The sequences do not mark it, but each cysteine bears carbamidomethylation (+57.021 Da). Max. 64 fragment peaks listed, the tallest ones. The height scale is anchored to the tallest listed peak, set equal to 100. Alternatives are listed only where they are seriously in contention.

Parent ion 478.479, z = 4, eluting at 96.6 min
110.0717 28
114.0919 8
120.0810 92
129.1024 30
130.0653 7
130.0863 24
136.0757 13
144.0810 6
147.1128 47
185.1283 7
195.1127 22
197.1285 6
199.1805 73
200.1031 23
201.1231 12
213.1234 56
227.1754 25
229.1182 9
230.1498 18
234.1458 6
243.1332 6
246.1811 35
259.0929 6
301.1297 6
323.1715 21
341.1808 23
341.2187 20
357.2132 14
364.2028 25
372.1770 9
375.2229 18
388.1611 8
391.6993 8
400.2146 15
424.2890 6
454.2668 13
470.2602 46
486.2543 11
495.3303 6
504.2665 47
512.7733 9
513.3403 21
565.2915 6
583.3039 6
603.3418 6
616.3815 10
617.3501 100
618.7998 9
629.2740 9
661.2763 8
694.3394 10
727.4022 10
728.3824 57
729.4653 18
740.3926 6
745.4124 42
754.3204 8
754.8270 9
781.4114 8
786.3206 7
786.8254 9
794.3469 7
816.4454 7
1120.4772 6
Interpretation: LLLSYHGWM[Oxidation]FEM[Oxidation]HSK
Est. probability: 99%
Formula: C88H127N21O23S2
Explained intensity: 33%
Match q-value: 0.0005
Organism: Mus musculus
Order not fixed by the main ion series: S4-Y5, G7-M9, F10-H13
Fragment ions: 110.0717 (H immonium), 120.0810 (F immonium), 129.1024 (y1-H2O), 130.0863 (y1-NH3), 136.0757 (Y immonium), 147.1128 (y1), 199.1805 (a2), 227.1754 (b2), 234.1458 (y2), 388.1611 (internal-SYH), 629.2740 (y5-H2O), 661.2763 (y10(2+)), 727.4022 (b6), 754.3204 (y12-CH4SO(2+)), 754.8270 (y12-CH4SO(2+) isotope), 786.3206 (y12(2+)), 786.8254 (y12(2+) isotope), 794.3469 (y6)

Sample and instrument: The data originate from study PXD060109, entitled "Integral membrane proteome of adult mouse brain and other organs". Sample species: Mus musculus. Experimental condition: genotype: wild type; material: heart; extract: integral membrane fraction (carbonate-extracted); time: adult. The digestion used trypsin.